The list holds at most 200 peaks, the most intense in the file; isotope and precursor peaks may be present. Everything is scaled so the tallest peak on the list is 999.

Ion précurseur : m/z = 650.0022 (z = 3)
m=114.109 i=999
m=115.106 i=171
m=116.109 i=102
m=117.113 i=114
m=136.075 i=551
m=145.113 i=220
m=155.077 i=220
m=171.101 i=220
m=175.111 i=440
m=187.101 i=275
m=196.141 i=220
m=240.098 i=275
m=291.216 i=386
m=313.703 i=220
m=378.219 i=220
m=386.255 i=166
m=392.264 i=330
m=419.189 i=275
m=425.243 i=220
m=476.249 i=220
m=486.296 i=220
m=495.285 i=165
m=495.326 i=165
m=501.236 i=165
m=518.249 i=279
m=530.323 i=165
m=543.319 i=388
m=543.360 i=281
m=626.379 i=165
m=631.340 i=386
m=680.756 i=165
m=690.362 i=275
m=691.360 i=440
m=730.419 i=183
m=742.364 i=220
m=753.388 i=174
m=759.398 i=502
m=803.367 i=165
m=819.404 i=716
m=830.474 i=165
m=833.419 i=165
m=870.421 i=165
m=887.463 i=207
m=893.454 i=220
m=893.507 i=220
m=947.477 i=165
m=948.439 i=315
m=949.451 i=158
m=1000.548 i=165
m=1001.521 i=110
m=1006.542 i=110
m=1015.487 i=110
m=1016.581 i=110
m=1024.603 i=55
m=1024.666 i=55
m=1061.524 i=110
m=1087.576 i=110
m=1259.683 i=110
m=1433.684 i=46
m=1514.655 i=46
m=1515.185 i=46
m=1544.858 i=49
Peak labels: y3 +EDR 419.19, y4 +V 518.25, y5 +I 631.34, y6 +Q 759.40, y7 +Q 887.46, y8 +L 1000.55, b3 +[iTRAQ4plex]-LEV 486.30, b4 +G 543.32, b5 +M[Oxidation] 690.36, b6 +E 819.40, b7 +E 948.44, b8 +L 1061.52, y4-NH3 501.24, y6-NH3 742.36, y7-NH3 870.42, tag reporter 114.11, tag reporter 115.11, tag reporter 116.11, tag reporter 117.11, b7 isotope 949.45
Candidate: [iTRAQ4plex]-LEVGM[Oxidation]EELQQIVEDR
P(correct): 0.99
Close rivals: nothing close
Modifications: an iTRAQ 4-plex tag on the N-terminus and oxidation on M5; Molecular formula: C79[13C]3H138N21[15N]O30S; Bond coverage: 10 of 14; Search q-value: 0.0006; From protein: peptidylprolyl isomerase (COLO4_28942, A0A1R3HHB0); Position in protein: 109-123; Neutral mass: 1946.985 Da; Order not fixed by the main ion series: L1-V3, E13-R15

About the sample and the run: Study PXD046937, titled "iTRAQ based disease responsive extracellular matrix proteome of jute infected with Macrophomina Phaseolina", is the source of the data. Derived from Corchorus olitorius. The digesting enzyme was trypsin. Run on TripleTOF 6600.